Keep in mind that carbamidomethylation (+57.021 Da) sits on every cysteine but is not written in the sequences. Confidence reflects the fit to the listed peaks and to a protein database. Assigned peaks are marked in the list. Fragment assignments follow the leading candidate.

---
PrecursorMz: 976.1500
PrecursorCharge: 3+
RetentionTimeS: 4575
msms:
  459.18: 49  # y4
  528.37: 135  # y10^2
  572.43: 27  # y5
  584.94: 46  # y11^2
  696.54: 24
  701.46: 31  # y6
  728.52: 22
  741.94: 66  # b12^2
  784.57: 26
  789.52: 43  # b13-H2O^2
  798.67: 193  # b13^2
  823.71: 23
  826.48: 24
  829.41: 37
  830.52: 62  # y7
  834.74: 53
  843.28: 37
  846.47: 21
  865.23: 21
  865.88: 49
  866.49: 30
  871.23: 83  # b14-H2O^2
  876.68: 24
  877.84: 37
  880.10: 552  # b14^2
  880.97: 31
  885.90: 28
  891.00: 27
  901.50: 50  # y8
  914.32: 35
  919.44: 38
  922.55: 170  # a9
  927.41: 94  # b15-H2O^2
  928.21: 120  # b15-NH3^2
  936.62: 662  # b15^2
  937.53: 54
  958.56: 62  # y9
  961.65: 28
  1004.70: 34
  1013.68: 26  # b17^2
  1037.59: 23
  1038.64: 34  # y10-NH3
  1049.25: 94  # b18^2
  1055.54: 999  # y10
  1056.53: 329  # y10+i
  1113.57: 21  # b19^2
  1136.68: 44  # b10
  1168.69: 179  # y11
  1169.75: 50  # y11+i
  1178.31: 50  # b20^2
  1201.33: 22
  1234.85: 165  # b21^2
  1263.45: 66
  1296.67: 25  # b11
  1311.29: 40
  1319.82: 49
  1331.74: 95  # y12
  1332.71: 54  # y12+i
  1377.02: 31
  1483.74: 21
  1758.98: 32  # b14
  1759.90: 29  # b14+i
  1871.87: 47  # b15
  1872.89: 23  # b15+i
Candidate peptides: {"TGIQELGHNWCWLYLPGAEELGINR": 0.99}
Formula: C132H196N36O38S
Monoisotopic mass: 2925.4232 Da
From protein: Uncharacterized protein (Tb06.4F7.230, Q586A6)
Location: 157-181
Measured neutral mass: 2925.428 Da

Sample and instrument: Source species: Trypanosoma brucei brucei TREU927. Sample conditions: strain: TREU927; material: affinity-purified mitoribosomal small subunit assembly intermediate. Digest: trypsin. Mass spectrometer: LTQ Orbitrap Elite. Fragment m/z values are accurate only to about 0.5.